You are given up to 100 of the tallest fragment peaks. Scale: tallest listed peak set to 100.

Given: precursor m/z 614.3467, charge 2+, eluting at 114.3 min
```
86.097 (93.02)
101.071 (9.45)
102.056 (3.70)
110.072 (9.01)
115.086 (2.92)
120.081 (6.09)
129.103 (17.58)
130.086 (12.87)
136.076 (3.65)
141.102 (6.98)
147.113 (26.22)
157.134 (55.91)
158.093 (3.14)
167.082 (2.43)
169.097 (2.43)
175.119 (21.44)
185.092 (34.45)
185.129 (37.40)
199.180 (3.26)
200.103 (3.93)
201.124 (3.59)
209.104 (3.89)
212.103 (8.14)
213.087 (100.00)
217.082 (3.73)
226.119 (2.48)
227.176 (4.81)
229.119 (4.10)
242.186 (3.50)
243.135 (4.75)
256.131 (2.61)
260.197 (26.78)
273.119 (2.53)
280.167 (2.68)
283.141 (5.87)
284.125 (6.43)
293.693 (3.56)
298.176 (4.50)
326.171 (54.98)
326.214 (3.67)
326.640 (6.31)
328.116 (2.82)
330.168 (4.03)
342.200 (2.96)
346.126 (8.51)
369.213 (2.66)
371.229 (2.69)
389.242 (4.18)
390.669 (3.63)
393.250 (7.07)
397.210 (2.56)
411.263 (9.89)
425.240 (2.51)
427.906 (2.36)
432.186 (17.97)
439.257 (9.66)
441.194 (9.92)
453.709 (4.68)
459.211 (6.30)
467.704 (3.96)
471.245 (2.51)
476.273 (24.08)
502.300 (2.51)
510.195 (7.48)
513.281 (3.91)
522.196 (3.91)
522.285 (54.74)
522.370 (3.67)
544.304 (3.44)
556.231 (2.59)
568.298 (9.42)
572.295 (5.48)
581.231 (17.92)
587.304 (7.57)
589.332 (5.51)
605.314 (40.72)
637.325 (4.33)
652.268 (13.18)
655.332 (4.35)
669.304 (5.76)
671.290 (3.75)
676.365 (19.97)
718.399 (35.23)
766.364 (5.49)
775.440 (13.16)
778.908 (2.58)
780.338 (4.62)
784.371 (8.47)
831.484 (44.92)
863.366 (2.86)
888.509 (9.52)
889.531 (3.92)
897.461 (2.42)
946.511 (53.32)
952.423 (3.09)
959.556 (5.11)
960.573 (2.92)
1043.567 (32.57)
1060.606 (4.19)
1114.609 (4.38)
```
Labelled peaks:
147.113,y1 +K
260.197,y2 +L
389.242,y3 +E
476.273,y4 +S
605.314,y5 +E
718.399,y6 +I
831.484,y7 +L
946.511,y8 +D
1043.567,y9 +P
522.285,y9++
1114.609,y10 +A
185.129,b2 +IA
397.210,b4 +PD
129.103,y1-H2O
130.086,y1-NH3
242.186,y2-H2O
371.229,y3-H2O
587.304,y5-H2O
513.281,y9-H2O++
157.134,a2
369.213,a4
141.102,AP-CO internal
169.097,AP internal
185.092,PD-CO internal
199.180,LI-CO internal
201.124,DL-CO internal
213.087,PD internal
217.082,ES internal
227.176,LI internal
229.119,DL internal
243.135,IE internal
284.125,APD internal
326.171,PDL internal
328.116,ESE-H2O internal
330.168,IES internal
342.200,DLI internal
346.126,ESE internal
439.257,PDLI internal
459.211,IESE internal
471.245,DLIE internal
568.298,PDLIE internal
655.332,PDLIES internal
86.097,imm L/I
102.056,imm E
Proposed sequence: IAPDLIESELK, 0.99
Mods: none
Theoretical neutral mass: 1226.6758 Da
Mass error: +2.5 ppm
Intensity explained: 72%
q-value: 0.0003
Observed mass: 1226.679 Da
Looks chimeric with: HADDAAAQTALVSSVLDR [z=3] - y1 175.119, b2 209.104, y4 502.300, b5 510.195, b6 581.231, y5 589.332, b7 652.268, y6 676.365, y9 959.556, y10 1060.606

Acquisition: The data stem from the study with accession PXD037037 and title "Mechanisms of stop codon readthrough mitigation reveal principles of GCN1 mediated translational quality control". Organisms in this study: Caenorhabditis elegans and Homo sapiens. Peptides were produced with trypsin as the protease. Run on Q Exactive HF, fragmented with HCD.